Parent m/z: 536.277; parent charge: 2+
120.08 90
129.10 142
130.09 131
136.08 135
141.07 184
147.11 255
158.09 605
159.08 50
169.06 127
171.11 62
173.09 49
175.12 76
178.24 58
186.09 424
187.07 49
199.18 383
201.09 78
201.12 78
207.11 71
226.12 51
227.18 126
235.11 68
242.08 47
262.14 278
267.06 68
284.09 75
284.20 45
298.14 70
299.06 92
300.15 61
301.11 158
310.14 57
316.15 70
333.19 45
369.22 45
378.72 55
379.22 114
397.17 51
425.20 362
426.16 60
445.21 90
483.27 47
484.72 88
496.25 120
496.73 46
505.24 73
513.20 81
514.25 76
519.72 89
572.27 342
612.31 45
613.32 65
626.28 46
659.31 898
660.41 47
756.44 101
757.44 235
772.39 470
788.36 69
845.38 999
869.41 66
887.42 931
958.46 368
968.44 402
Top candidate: LLGEYYTGR
Estimated probability: 99%
Next best: none found
Calculated monoisotopic mass: 1070.5397 Da
Backbone bonds with an ion: 6 of 8
Source protein: Uncharacterized protein (Moth_0636, Q2RKS5)
Location: 175-183
Organism: Moorella thermoacetica
Measured neutral mass: 1070.539 Da
Residues the ladder does not order: E4-Y5, T7-G8
Explained peaks:
y1: 175.12
y3: 333.19
y4: 496.25
y6: 788.36
y7: 845.38
y8: 958.46
b2: 227.18
b3: 284.20
y1-NH3: 158.09
a2: 199.18
internal LGE: 300.15
internal GEYY: 513.20
immonium Y: 136.08
Probable second peptide in the scan: NADLSFYDK [z=2] - y1 147.11, b2 186.09, y2 262.14, b3 301.11, y3 425.20, y4 572.27, y5 659.31, y6 772.39, y7 887.42

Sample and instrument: Species of origin: Moorella thermoacetica ATCC 39073. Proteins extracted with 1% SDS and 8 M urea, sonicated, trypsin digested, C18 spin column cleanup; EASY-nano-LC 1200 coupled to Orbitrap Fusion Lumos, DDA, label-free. Experimental condition: strain: ATCC 39073. Protease: trypsin. MS2 spectra: HCD, acquired on Orbitrap Fusion Lumos.